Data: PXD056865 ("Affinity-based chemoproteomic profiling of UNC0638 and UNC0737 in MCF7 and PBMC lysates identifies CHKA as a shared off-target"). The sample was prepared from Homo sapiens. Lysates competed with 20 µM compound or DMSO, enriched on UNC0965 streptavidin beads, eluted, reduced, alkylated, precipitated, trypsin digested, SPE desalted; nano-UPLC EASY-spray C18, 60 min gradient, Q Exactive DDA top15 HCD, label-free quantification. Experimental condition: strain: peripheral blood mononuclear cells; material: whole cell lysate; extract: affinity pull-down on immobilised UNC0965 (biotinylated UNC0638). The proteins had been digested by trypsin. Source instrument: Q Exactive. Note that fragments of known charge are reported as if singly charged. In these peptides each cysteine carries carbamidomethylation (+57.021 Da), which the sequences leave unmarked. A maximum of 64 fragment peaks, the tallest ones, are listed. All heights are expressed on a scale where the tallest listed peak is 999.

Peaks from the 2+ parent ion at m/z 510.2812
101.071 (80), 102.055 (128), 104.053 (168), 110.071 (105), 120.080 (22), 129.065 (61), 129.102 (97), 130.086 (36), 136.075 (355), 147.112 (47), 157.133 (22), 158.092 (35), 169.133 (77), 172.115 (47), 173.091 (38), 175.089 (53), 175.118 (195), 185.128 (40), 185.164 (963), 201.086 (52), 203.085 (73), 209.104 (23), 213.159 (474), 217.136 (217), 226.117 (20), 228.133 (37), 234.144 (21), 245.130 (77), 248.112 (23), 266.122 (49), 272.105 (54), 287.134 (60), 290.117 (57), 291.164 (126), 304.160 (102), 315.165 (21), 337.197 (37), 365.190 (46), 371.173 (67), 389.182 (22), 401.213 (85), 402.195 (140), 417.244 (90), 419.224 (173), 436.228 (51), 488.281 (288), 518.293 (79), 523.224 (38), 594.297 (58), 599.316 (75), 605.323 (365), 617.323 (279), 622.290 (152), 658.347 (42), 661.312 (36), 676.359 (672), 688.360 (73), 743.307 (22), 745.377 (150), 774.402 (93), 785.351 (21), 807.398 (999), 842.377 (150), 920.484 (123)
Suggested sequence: VLMASVQGSK - high
Modified residues: none | Formula: C43H78N12O14S | Bond coverage: 9 of 9 | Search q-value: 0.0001 | From protein: Heparanase (HPSE, Q9Y251) | Residues: 418-427 | Protein's organism: Homo sapiens
Ion assignments: 101.071 is immonium Q, 104.053 is immonium M, 129.102 is y1-H2O, 130.086 is y1-NH3, 147.112 is y1, 175.089 is int. MA-CO, 185.164 is a2, 203.085 is int. MA, 213.159 is b2, 217.136 is int. LM-CO, 228.133 is int. VQ, 234.144 is y2, 245.130 is int. LM, 272.105 is int. MAS-H2O, 290.117 is int. MAS, 291.164 is y3, 315.165 is int. SVQ, 389.182 is int. MASV, 401.213 is y4-H2O, 402.195 is y4-NH3, 419.224 is y4, 518.293 is y5, 605.323 is y6, 658.347 is y7-H2O, 676.359 is y7, 807.398 is y8, 920.484 is y9